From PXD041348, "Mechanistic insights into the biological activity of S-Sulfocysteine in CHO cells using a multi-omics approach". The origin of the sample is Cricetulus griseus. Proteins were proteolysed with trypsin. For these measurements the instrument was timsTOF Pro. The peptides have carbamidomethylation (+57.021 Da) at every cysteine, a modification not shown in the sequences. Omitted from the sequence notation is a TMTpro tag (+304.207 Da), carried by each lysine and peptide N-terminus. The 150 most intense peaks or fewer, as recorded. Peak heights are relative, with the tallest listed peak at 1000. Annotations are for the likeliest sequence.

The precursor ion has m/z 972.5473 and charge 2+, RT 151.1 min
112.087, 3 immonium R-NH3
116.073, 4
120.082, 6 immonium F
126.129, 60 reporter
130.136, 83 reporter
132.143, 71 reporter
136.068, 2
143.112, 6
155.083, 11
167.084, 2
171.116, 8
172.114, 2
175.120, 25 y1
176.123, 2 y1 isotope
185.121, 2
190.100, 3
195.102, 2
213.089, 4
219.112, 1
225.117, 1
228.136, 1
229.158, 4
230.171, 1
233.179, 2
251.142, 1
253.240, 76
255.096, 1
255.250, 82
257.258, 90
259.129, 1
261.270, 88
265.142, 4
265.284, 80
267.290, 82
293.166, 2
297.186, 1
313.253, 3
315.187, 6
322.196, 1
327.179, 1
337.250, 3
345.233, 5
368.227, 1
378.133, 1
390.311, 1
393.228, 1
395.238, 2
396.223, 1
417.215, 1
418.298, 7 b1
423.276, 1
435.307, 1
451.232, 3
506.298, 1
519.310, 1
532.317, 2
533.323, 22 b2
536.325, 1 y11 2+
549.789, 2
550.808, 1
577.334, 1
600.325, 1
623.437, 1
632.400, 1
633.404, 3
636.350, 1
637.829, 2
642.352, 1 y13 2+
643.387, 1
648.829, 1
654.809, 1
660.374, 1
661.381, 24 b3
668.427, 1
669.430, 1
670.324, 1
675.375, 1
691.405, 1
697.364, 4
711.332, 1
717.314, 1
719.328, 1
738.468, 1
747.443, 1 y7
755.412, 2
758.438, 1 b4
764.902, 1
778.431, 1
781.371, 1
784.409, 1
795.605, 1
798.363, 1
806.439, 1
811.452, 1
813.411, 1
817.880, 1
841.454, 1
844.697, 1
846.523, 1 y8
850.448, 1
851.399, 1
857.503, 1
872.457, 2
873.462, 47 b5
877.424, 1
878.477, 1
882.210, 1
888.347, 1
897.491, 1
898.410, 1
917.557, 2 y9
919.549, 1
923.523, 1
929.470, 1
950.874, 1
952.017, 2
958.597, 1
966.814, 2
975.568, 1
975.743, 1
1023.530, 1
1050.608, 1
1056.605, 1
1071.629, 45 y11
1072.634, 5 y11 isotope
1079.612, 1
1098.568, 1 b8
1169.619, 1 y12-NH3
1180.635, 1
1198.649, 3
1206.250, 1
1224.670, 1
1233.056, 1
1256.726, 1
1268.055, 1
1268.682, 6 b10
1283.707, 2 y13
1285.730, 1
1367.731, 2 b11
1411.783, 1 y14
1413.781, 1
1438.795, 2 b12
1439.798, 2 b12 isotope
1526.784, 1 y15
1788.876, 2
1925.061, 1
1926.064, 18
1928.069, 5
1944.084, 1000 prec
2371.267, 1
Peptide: LDQPDPGAVAVAAIFR, fairly high
Modifications: only the fixed ones
Calculated mass: 1943.0801 Da
Bonds covered: 12 of 15